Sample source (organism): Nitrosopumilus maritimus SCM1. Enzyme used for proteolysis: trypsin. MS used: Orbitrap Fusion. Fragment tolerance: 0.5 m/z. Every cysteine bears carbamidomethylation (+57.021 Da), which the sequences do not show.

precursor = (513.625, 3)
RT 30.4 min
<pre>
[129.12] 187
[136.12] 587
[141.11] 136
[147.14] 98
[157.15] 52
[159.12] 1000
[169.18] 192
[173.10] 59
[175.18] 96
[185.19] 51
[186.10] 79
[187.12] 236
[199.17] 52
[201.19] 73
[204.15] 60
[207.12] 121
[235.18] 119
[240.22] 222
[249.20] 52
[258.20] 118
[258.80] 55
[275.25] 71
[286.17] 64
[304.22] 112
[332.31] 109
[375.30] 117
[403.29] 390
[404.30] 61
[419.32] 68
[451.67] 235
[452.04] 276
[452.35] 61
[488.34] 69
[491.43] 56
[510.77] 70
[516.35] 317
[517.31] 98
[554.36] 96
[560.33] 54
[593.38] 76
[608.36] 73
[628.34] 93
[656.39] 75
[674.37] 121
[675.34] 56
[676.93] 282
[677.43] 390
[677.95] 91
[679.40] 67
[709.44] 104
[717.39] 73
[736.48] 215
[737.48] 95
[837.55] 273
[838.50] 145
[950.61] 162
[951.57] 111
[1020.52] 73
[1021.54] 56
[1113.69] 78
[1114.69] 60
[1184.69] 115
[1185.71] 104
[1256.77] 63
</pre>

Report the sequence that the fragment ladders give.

The 3+ precursor ion, m/z 513.625, has neutral mass 1537.853 Da.

y-ion series, C-terminus onward, starting at 19.018 (water plus a proton):
y1 147.14: +128.12 = K/Q
y2 275.25: +128.11 = K/Q
y3 332.31: +57.06 = G
y4 403.29: +70.98 = A
y5 516.35: +113.06 = L/I
y6 679.40: +163.05 = Y
y7 736.48: +57.08 = G
y8 837.55: +101.07 = T
y9 950.61: +113.06 = L/I
y10 1113.69: +163.08 = Y
y11 1184.69: +71.00 = A
Gap from the last y ion to MH+: 354.17 = a gap, not read here

Result: <gap 354.17>AYLTGYLAG(K/Q)(K/Q), incomplete where a mass is shown. Mass does not tell L from I, so L stands for either.

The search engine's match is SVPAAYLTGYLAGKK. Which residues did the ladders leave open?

354.17 = SVPA (calculated 354.190)
The whole peptide comes to 1537.850 Da, against 1537.853 measured.

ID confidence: firm, 99%
Peak annotations: 129.12 (y1-H2O), 136.12 (Imm-Y), 147.14 (y1), 159.12 (a2), 187.12 (b2), 258.20 (y2-NH3), 258.80 (y5++), 275.25 (y2), 332.31 (y3), 403.29 (y4), 404.30 (y4 M+1), 451.67 (y13+++), 516.35 (y5), 517.31 (y5 M+1), 628.34 (y12++), 676.93 (y13++), 679.40 (y6), 717.39 (y14-H2O++), 736.48 (y7), 737.48 (y7 M+1), 837.55 (y8), 838.50 (y8 M+1), 950.61 (y9), 951.57 (y9 M+1), 1113.69 (y10), 1114.69 (y10 M+1), 1184.69 (y11), 1185.71 (y11 M+1)